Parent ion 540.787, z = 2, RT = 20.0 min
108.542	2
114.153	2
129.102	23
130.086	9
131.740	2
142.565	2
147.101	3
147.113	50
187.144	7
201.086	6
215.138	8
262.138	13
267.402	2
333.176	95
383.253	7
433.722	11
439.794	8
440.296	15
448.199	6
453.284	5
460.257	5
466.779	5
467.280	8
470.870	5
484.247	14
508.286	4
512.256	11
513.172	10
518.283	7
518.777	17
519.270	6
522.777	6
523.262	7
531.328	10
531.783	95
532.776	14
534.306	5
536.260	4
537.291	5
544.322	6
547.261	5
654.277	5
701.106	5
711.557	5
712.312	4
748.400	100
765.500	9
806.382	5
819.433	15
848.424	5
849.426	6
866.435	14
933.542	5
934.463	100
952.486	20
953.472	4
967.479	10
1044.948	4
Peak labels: y(1) +K 147.11 | y(2) +D 262.14 | y(3) +A 333.18 | y(4) +D 448.20 | y(5) +V 547.26 | y(7) +YR 866.44 | y(7)++ 433.72 | y(8) +T 967.48 | y(8)++ 484.25 | b(2) +LT 215.14 | b(4) +YR 534.31 | b(6) +VD 748.40 | b(7) +A 819.43 | b(8) +D 934.46 | y(1)-H2O 129.10 | y(1)-NH3 130.09 | y(7)-H2O 848.42 | a(2) 187.14 | parent-H2O++ 531.78
Interpretation: LTYRVDADK
Match probability: 99%
Also possible: none found
Mods: none | Monoisotopic mass: 1079.5611 Da | Measured neutral mass: 1079.559 Da | Order not fixed by the main ion series: Y3-R4

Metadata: The sample: run type: standard. These are HCD spectra. Sample: chemically synthesised peptides.